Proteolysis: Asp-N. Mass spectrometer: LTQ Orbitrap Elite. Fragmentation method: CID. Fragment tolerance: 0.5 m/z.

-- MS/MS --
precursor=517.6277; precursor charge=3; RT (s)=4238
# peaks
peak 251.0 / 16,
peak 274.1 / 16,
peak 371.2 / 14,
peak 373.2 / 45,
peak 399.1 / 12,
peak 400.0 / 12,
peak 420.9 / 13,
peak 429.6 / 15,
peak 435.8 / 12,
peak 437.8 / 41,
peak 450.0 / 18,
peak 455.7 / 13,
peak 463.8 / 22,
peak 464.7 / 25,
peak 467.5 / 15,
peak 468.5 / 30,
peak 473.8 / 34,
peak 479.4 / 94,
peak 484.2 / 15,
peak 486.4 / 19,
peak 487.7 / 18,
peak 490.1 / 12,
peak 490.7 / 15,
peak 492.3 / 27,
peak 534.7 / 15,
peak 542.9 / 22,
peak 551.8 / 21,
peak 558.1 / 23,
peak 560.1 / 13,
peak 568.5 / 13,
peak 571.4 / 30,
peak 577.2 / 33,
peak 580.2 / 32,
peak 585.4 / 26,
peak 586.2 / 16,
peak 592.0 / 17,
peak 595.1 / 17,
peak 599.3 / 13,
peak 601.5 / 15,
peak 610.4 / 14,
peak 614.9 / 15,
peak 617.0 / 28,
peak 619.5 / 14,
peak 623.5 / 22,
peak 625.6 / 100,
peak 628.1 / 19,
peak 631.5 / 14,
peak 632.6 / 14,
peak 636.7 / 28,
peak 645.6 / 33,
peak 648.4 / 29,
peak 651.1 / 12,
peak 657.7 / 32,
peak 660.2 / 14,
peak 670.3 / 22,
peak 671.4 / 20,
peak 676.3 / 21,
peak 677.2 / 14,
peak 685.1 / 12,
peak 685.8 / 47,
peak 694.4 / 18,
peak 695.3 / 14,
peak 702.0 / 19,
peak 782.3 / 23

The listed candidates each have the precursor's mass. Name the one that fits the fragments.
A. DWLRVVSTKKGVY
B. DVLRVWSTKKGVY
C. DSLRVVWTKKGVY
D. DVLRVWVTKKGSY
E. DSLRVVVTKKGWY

Option A. Matched b and y ions by option: 10 for A, 7 for B, 7 for C, 4 for D and 7 for E.

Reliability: 0.99
Assignments: 274.1 -> a2, 479.4 -> b8(2+) or y12(3+), 490.7 -> y9(2+), 625.6 -> y11(2+), 670.3 -> b5, 685.8 -> b12(2+), 782.3 -> y7